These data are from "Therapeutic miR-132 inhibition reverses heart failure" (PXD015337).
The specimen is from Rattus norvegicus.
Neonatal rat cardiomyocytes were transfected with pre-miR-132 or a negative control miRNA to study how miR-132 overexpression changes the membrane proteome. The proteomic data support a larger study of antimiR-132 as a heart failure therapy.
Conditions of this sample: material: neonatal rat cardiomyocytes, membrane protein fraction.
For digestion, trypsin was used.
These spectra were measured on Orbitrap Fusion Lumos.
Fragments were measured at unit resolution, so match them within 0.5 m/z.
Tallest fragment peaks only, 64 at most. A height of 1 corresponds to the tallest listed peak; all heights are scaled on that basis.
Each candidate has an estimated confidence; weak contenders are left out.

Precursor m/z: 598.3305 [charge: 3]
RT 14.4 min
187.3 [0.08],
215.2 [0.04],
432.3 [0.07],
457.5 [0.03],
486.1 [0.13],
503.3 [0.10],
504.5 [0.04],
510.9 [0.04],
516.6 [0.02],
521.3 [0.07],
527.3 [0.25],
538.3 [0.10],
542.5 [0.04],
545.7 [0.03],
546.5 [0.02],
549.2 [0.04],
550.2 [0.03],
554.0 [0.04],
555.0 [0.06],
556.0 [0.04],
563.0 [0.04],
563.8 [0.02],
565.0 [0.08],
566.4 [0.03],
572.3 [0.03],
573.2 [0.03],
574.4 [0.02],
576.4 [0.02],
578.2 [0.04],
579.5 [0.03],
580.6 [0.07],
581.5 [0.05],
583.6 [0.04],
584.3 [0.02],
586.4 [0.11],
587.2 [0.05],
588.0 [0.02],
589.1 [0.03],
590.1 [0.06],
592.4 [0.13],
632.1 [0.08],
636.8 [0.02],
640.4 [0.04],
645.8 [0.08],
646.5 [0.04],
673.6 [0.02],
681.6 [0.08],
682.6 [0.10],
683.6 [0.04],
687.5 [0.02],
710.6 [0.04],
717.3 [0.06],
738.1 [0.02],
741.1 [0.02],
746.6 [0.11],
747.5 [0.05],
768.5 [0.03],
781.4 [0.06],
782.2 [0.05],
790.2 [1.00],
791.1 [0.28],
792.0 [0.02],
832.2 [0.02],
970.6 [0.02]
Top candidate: TLSQTRPLQQHAGLSR, probability 99%
Formula: C75H129N27O24
Error: -0.4 ppm
Intensity explained: 45%
Cleavages seen: 9 of 15
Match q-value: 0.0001
Source protein: Latent-transforming growth factor beta-binding protein 2 (Ltbp2, O35806)
Residues: 268-283
Organism: Rattus norvegicus
Residues the ladder does not order: T1-L2, P7-Q9, G13-R16
Labelled peaks: 790.2 y14++ | 527.3 y14+++ | 592.4 prec-H2O+++ | 746.6 y13++ | 682.6 y12++ | 503.3 y5 | 632.1 y11++ | 432.3 y4 | 640.4 y6 | 554.0 y10++ | 504.5 y5 iso1 | 215.2 b2 | 768.5 y7 | 687.5 b6